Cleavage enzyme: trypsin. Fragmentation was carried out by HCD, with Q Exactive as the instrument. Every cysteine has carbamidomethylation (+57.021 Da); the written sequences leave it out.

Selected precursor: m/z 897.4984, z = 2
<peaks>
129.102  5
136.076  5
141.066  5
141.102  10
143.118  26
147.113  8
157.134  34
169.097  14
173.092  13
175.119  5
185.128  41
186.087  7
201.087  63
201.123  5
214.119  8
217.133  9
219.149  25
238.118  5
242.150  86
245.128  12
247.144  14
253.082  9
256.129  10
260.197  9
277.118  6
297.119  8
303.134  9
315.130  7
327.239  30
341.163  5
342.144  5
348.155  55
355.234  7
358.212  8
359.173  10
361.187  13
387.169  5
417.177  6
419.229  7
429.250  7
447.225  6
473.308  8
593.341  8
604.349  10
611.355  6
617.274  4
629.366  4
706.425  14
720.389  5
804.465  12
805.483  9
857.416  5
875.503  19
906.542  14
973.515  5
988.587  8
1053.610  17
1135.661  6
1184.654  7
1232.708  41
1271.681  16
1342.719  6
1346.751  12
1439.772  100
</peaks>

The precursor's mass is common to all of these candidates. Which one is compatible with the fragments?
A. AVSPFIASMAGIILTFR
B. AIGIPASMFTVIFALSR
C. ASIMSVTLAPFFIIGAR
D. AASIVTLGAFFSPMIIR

AIGIPASMFTVIFALSR, choice B.

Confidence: probable
Fragment matches: internal PA-CO at 141.102 | a2 at 157.134 | internal PA at 169.097 | y1 at 175.119 | b2 at 185.128 | internal TV at 201.123 | internal PAS-H2O at 238.118 | b3 at 242.150 | internal PAS at 256.129 | a4 at 327.239 | b4 at 355.234 | y3-NH3 at 358.212 | internal PASM at 387.169 | internal FALS at 419.229 | y4-NH3 at 429.250 | y5 at 593.341 | y6 at 706.425 | y13²⁺ at 720.389 | y8 at 906.542 | y9 at 1053.610 | y10 at 1184.654 | y11 at 1271.681 | y12 at 1342.719 | y13 at 1439.772